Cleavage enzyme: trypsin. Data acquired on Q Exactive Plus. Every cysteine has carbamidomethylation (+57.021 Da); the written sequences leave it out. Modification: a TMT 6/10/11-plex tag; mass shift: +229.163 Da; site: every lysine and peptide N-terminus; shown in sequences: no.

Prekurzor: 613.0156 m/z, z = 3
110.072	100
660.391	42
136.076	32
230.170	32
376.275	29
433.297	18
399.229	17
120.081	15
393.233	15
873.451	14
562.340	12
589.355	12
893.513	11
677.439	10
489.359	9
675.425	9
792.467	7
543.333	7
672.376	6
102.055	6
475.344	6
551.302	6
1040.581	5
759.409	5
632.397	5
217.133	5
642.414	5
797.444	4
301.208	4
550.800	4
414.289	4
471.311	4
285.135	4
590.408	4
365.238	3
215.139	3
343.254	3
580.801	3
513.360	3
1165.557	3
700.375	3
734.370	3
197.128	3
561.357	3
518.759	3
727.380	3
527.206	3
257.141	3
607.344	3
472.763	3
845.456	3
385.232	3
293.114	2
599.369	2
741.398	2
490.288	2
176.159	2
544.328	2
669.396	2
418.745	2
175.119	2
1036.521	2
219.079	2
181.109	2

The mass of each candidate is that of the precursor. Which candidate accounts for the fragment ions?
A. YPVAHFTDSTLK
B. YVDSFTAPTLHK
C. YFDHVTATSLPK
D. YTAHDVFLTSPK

Candidate A: YPVAHFTDSTLK. Matched b and y ions: 15 for A, 2 for B, 2 for C and 3 for D.

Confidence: 99%
Fragment assignments: {"376.275": "y1 +K", "489.359": "y2 +L", "590.408": "y3 +T", "677.439": "y4 +S", "792.467": "y5 +D", "893.513": "y6 +T", "1040.581": "y7 +F", "393.233": "b1 +Y", "490.288": "b2 +P", "589.355": "b3 +V", "660.391": "b4 +A", "797.444": "b5 +H", "399.229": "b5++", "472.763": "b6++ +F", "580.801": "b8++ +TD", "365.238": "a1", "561.357": "a3", "632.397": "a4", "197.128": "internal PV", "215.139": "internal TL", "257.141": "internal HF-CO", "285.135": "internal HF", "110.072": "immonium H", "120.081": "immonium F", "136.076": "immonium Y", "230.170": "cleaved tag"}
Probable second peptide in the scan: ALEESNYELEGK, charge 3, m/z 613.99; its peaks: b2 414.289, y2 433.297, b3 543.333, y3 562.340, b4 672.376, y4 675.425, b5 759.409, b6 873.451, b7 1036.521, b8 1165.557